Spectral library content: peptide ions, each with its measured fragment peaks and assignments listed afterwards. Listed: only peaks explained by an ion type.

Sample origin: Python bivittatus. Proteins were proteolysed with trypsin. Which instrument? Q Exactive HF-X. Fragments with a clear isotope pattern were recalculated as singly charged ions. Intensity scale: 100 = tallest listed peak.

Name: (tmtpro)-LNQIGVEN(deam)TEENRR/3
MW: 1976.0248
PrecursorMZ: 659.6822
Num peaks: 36
112.0872 4 imm(R-NH3)
166.1136 8 y2++
175.1189 18 y1
223.1349 8 y3++
243.1087 4 internal-NQ
305.2144 4 whole tag
331.2197 4 y2
390.3036 3 a1
418.2986 11 b1
428.2363 4 y3-NH3
445.2631 2 y3
532.3418 17 b2
557.2792 5 y4-NH3
574.3054 8 y4
632.4058 4 a3
686.3218 3 y5-NH3
703.3482 3 y5
745.4895 3 a4
773.4847 9 b4
787.3690 8 y6-NH3
804.3955 100 y6
813.4799 2 b5-NH3
830.5063 16 b5
902.3950 8 y7-NH3
919.4225 24 y7
929.5743 4 b6
1030.4487 2 y8-H2O
1031.4406 5 y8-NH3
1048.4626 6 y8
1058.6166 4 b7
1173.6439 8 b8
1187.5306 6 y10-NH3
1204.5559 5 y10
1317.6338 2 y11
1559.7411 3 y13
1977.0326 59 precursor
Certainty: 99%

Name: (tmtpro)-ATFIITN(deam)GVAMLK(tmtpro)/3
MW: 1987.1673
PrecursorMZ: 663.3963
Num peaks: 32
120.0810 5 imm(F)
157.0972 2 internal-GV
175.0900 2 internal-AM-CO
197.1285 2 internal-IT-H2O
203.0850 2 internal-AM
215.1390 2 internal-IT
217.0820 7 internal-TN(deam)
256.0927 2 internal-TN(deam)G-H2O
272.1243 2 internal-N(deam)GV
274.1034 14 internal-TN(deam)G
305.2141 6 whole tag
312.1548 2 internal-ITN(deam)-H2O
330.1656 1 internal-ITN(deam)
376.2516 6 b1
387.1877 3 internal-ITN(deam)G
451.3199 59 y1
564.4041 37 y2
596.3729 3 a3
606.3569 2 b3-H2O
624.3676 42 b3
695.4440 26 y3
709.4581 5 a4
737.4516 100 b4
766.4816 29 y4
822.5390 2 a5
850.5357 56 b5
933.5714 11 b6-H2O
951.5825 21 b6
1066.6090 5 b7
1105.6202 4 b8-H2O
1123.6316 34 b8
1293.7433 1 b10
Certainty: 99%

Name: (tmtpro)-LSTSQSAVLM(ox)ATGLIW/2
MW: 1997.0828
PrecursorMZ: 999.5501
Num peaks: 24
159.0762 3 internal-SA
205.0975 6 y1
219.0801 10 internal-M(ox)A
261.1272 7 internal-LM(ox)
272.1611 5 internal-TGL
305.2140 12 whole tag
318.1819 6 y2
332.1653 5 internal-LM(ox)A
360.1965 4 internal-VLM(ox)
390.3046 4 a1
418.2979 15 b1
505.3304 3 b2
693.4118 4 b4
821.4667 14 b5
890.4906 5 b6-H2O
908.5031 12 b6
961.5271 42 b7-H2O
967.5563 12 precursor-CH4SO++
979.5352 52 b7
1050.6139 7 a8
1060.5988 3 b8-H2O
1078.6064 100 b8
1191.6910 55 b9
1338.7286 22 b10
Certainty: 99%

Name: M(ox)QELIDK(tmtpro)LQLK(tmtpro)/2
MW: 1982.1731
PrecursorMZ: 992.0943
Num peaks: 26
212.1031 1 b2-CH4SO
276.1013 3 b2
305.2146 7 whole tag
341.1461 2 b3-CH4SO
405.1441 4 b3
451.3200 25 y1
454.2308 1 b4-CH4SO
518.2290 2 b4
564.4042 8 y2
674.4531 1 y3-H2O
675.4394 1 y3-NH3
692.4622 9 y3
805.5468 5 y4
1114.6436 4 b7-CH4SO
1178.6396 2 b7
1227.7271 4 b8-CH4SO
1237.8480 14 y5
1291.7277 1 b8
1352.8759 9 y6
1355.7867 4 b9-CH4SO
1419.7832 2 b9
1465.9622 5 y7
1468.8729 3 b10-CH4SO
1579.0405 4 y8
1708.0851 3 y9
1983.1781 100 precursor
Certainty: 99%